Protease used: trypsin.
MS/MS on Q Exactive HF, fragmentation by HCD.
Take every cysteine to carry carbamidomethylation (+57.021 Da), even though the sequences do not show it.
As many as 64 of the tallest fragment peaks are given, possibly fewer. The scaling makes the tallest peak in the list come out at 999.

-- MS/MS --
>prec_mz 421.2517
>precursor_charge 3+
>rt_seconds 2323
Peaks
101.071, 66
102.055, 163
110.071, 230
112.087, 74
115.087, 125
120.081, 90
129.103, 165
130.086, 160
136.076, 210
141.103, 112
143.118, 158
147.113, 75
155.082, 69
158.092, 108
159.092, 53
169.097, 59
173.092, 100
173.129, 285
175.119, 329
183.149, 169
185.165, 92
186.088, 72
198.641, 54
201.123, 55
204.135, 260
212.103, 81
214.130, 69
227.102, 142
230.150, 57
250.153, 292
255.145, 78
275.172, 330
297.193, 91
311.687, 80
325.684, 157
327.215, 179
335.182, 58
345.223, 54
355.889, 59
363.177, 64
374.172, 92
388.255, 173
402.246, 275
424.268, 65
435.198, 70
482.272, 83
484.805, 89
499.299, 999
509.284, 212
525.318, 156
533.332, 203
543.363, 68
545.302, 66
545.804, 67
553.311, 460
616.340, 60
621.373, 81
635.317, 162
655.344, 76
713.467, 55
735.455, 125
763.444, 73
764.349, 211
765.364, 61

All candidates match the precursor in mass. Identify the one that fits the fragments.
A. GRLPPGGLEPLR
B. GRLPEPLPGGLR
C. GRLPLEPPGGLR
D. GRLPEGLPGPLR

B, that is, GRLPEPLPGGLR. Totals of matched b and y ions: 4 for A, 11 for B, 9 for C and 5 for D.

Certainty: very high
Fragment assignments:
102.055 → immonium E
112.087 → immonium R-NH3
158.092 → y1-NH3
175.119 → y1
212.103 → internal-PGG
214.130 → b2
250.153 → y5 2+
325.684 → b6 2+
327.215 → b3
345.223 → y3
402.246 → y4
424.268 → b4
482.272 → y5-NH3
499.299 → y5
525.318 → a5
553.311 → b5
735.455 → a7
763.444 → b7